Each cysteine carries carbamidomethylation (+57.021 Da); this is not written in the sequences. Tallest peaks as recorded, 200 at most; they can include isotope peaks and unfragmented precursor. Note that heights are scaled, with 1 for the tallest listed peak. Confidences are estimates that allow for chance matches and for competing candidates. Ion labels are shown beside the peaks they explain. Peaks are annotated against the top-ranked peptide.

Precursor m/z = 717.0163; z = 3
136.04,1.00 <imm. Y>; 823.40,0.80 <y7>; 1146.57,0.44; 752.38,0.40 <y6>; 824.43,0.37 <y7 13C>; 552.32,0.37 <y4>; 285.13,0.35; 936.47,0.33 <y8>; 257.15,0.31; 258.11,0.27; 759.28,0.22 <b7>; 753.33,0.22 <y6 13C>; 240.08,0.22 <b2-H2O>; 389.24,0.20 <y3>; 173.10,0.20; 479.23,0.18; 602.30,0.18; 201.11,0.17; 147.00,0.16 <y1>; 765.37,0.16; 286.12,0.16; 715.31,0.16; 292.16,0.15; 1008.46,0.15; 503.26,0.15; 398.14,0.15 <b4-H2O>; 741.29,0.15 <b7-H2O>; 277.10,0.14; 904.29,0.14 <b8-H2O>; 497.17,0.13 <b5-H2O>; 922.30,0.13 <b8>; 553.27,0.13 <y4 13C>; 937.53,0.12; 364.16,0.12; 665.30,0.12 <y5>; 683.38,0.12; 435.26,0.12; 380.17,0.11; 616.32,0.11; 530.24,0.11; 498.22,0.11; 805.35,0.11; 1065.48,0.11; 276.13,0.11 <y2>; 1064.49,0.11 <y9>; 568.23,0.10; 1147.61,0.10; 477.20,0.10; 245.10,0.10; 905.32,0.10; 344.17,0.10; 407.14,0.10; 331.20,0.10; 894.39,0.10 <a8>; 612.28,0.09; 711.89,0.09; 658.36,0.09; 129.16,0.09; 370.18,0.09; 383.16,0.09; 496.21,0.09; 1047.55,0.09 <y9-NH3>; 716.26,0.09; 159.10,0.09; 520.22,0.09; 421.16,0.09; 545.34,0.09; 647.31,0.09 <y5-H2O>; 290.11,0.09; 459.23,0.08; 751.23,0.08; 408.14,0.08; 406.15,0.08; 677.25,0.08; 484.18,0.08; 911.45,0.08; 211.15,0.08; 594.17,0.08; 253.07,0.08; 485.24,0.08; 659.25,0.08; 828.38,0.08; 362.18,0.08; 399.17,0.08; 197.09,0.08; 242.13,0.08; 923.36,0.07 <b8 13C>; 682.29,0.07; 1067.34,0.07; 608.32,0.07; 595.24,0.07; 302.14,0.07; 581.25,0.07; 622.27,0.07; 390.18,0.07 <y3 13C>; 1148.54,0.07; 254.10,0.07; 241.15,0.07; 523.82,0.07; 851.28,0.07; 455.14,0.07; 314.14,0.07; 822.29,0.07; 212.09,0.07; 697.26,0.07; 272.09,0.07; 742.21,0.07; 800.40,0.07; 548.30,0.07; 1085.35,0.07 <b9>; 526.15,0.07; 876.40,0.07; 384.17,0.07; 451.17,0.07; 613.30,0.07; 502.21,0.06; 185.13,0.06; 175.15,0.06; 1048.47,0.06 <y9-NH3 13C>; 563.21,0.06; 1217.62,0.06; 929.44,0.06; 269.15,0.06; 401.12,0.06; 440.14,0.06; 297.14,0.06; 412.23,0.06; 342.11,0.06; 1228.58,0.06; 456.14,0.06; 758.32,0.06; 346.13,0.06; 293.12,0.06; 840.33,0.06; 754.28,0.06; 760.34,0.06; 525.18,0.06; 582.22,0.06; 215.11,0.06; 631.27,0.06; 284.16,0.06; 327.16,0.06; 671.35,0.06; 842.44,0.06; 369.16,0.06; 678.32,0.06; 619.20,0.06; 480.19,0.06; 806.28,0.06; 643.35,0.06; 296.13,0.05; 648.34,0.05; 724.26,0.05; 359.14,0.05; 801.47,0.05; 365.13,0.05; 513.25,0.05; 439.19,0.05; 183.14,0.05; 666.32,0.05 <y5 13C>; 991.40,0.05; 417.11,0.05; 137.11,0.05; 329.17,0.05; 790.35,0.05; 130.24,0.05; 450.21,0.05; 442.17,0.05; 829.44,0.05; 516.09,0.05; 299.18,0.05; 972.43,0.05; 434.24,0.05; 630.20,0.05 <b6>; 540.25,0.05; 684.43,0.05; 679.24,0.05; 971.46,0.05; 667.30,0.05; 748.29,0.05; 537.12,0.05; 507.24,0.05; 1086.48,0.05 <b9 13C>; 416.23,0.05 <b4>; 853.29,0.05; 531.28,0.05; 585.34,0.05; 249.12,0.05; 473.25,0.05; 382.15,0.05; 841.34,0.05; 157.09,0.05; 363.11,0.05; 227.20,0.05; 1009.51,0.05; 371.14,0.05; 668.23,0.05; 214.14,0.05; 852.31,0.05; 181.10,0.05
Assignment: EQGTVDEYYQLASIYLEK
Certainty: confident
Other possibilities: -
Chemical formula: C97H145N21O34
Matched intensity: 31%
Backbone bonds with an ion: 13 of 17

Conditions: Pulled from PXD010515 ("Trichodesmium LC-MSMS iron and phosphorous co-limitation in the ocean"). The sample originates from Trichodesmium erythraeum IMS101. Sample details: strain: IMS101. Proteolysis was carried out with trypsin. Recorded on Orbitrap Fusion. Fragment tolerance: 0.5 m/z.